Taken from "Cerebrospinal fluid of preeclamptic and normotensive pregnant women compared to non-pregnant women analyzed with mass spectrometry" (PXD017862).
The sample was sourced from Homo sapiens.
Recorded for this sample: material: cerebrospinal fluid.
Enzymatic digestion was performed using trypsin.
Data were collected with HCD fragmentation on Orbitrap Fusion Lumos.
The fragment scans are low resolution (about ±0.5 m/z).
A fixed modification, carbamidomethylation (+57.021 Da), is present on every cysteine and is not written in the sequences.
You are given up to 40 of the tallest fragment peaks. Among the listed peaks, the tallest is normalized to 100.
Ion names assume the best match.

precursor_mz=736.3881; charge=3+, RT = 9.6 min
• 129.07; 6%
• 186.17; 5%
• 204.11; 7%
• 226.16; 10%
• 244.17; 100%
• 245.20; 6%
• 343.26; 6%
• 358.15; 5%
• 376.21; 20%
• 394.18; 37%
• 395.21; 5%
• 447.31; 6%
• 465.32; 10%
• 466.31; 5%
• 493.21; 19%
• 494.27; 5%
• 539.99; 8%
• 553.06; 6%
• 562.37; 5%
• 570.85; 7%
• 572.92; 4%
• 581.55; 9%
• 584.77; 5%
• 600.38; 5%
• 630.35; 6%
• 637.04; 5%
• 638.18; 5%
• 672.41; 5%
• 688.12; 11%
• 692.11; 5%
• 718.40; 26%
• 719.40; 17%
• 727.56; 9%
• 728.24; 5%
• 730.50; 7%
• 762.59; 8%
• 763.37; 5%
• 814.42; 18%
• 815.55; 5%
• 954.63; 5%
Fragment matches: no assignments
Proposed peptides: not identified
Observed mass: 2206.142 Da